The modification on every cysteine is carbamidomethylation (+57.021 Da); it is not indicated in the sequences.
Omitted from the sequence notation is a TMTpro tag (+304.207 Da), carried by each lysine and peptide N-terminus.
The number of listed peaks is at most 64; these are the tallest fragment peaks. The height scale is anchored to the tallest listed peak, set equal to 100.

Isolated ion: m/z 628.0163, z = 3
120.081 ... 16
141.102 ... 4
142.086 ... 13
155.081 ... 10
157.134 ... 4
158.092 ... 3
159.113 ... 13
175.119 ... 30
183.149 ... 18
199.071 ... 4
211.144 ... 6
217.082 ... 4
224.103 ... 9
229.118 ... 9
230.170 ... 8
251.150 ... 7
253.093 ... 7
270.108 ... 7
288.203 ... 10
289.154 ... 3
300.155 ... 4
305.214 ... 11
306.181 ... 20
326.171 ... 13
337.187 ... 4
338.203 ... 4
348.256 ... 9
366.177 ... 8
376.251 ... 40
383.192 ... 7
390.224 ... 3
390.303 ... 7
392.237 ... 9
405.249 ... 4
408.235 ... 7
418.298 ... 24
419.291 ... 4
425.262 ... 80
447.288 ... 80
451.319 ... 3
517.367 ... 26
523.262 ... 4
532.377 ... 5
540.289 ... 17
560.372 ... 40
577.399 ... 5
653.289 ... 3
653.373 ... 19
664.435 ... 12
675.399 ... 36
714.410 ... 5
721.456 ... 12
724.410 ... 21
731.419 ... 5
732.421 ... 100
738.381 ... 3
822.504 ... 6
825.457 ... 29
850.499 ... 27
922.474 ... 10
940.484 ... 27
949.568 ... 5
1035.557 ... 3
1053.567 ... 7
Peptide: AALDGPLDTALDHLR - very strong, 99%
Calculated mass: 1881.0281 Da; Intensity explained: 74%; Measured neutral mass: 1881.027 Da; Stretches of unproven order: none
Interpreted peaks: internal-GP 155.081 | y(1)-NH3 158.092 | y(1) 175.119 | internal-PL-CO 183.149 | internal-DT-H2O 199.071 | internal-PL 211.144 | internal-DT 217.082 | internal-LD 229.118 | internal-HL 251.150 | internal-DH 253.093 | internal-DGP 270.108 | y(2) 288.203 | internal-ALD 300.155 | cleaved tag 305.214 | internal-PLD 326.171 | a(1) 348.256 | internal-LDH 366.177 | b(1) 376.251 | internal-LDGP 383.192 | y(3)-NH3 408.235 | a(2) 419.291 | y(3) 425.262 | b(2) 447.288 | y(4)-NH3 523.262 | a(3) 532.377 | y(4) 540.289 | b(3) 560.372 | y(5) 653.373 | b(4) 675.399 | b(5)-H2O 714.410 | y(6) 724.410 | b(5) 732.421 | y(7) 825.457 | y(8)-H2O 922.474 | y(8) 940.484 | y(9)-H2O 1035.557 | y(9) 1053.567

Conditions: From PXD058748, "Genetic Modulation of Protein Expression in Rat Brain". The origin of the sample is Rattus norvegicus. Conditions of this sample: material: whole brain. Cleavage enzyme: trypsin. Fragmentation: HCD; instrument: Orbitrap Fusion.